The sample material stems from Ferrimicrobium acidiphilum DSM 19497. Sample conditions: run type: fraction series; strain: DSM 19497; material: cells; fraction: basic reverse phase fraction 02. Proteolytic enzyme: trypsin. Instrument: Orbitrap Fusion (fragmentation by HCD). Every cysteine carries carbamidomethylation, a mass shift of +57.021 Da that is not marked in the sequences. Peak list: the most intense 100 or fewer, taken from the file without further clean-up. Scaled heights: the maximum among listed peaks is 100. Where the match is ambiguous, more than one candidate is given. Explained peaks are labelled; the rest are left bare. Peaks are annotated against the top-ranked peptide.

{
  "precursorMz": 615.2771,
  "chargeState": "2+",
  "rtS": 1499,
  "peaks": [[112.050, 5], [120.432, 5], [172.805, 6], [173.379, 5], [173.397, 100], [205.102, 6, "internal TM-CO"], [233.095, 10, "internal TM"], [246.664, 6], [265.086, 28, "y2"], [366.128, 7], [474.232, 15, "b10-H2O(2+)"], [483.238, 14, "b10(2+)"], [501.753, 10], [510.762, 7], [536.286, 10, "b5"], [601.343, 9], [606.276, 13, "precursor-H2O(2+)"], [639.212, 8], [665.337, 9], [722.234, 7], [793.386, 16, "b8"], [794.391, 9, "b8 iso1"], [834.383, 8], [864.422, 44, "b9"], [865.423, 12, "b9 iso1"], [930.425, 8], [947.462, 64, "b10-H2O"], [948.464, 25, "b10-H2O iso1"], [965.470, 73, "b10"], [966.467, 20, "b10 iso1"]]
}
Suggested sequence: IGEVHEGAATMD, 0.90
Modifications: none
Molecular formula: C50H80N14O20S
Monoisotopic mass: 1228.5394 Da
Explained intensity: 64%
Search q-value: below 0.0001
Source protein: Elongation factor G (fusA2, A0A0D8FXL9)
Protein positions: 42-53
Protein's organism: Ferrimicrobium acidiphilum
Measured neutral mass: 1228.540 Da
Termini: one end was not made by the enzyme